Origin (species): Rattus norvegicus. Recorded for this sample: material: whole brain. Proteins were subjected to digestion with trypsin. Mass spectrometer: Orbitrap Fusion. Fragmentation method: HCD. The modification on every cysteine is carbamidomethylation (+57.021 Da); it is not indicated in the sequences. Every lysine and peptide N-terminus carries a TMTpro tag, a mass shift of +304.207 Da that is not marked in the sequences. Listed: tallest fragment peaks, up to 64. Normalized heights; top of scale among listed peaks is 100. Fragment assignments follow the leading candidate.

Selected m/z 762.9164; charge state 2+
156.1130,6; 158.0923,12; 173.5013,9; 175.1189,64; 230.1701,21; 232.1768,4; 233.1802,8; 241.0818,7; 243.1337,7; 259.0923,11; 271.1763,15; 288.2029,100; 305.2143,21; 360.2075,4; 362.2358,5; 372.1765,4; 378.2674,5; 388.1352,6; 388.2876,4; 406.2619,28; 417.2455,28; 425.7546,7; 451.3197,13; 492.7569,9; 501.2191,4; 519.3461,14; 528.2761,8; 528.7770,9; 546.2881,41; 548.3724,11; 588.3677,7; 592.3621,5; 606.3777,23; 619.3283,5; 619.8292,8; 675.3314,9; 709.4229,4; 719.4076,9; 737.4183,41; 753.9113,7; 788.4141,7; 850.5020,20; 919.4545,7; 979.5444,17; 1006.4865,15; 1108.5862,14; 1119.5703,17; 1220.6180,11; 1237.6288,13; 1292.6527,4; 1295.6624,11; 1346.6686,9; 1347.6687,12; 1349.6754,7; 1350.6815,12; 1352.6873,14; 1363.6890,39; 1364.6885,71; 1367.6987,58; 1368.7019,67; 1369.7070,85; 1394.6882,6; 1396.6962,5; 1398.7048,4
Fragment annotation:
y1 175.12
y2 288.20
y3 417.25
y4 546.29
y5 675.33
y6 788.41
y7 919.45
y8 1006.49
y9 1119.57
b1 406.26
b2 519.35
b3 606.38
b4 737.42
b5 850.50
b6 979.54
b7 1108.59
b8 1237.63
y1-NH3 158.09
y2-NH3 271.18
y4-H2O 528.28
b3-H2O 588.37
b4-H2O 719.41
a1 378.27
a4 709.42
parent-H2O++ 753.91
internal-EE-H2O 241.08
internal-IE 243.13
internal-EE 259.09
internal-IEE 372.18
internal-EEE 388.14
internal-IEEE 501.22
intact tag 305.21
Candidate sequences:
1. TLSMIEEEIR (0.99)
Formula: C59[13C]7H114N14[15N]2O22S; Calculated monoisotopic mass: 1523.8190 Da; Precursor mass error: -0.5 ppm; Observed mass: 1523.818 Da